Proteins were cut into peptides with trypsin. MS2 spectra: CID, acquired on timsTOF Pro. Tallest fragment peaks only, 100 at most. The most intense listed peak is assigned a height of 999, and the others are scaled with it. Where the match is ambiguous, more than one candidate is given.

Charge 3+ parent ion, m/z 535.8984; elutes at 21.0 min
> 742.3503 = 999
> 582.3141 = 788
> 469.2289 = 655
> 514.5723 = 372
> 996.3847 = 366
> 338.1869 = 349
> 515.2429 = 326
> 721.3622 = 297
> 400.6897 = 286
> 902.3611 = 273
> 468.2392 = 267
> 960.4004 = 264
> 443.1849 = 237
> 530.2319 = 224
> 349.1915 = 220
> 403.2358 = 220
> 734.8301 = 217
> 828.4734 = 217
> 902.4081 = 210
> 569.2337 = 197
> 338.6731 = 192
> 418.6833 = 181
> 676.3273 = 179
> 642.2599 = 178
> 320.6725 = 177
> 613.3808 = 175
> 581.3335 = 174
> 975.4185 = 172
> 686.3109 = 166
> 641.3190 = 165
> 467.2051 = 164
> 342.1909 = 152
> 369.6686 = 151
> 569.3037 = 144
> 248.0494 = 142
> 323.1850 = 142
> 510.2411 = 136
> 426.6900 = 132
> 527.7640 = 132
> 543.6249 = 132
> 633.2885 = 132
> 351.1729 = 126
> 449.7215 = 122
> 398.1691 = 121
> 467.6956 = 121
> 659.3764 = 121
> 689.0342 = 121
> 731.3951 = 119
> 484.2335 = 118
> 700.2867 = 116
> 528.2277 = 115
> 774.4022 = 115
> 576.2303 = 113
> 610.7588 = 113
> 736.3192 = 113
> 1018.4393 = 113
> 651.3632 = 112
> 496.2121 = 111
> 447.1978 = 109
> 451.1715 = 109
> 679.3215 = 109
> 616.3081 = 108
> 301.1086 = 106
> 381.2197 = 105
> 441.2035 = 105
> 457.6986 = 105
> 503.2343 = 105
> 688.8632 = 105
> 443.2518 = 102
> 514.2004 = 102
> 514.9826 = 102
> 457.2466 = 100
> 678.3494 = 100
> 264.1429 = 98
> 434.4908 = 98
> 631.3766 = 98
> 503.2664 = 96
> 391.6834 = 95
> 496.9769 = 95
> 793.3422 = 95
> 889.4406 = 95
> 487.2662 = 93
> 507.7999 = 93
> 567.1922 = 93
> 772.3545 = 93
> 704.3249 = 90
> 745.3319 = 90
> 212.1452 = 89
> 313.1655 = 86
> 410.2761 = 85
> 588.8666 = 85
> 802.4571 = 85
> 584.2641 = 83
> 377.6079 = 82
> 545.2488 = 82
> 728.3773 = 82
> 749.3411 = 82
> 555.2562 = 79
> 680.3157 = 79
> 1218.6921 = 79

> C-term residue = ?
Arginine (R).

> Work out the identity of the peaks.
338.1869 y2+ +YR, 469.2289 y3+ +M, 582.3141 y4+ +L, 742.3503 y5+ +C(+57.02), 902.3611 y6+ +C(+57.02), 642.2599 y9++ +YM(+15.99)A, 734.8301 y11++ +GK, 323.1850 b3+ +HGK, 633.2885 b5+ +YM(+15.99), 704.3249 b6+ +A, 569.2337 b9++ +C(+57.02)C(+57.02)L, 443.1849 y6-NH3++, 468.2392 b4-H2O+, 686.3109 b6-H2O+, 676.3273 a6+, 514.5723 prec-CH4SO+++, 530.2319 prec-NH3+++, 349.1915 internal-GKY, 510.2411 internal-KYM(+15.99)A

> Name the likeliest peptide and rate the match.
HGKYM(+15.99)AC(+57.02)C(+57.02)LMYR - high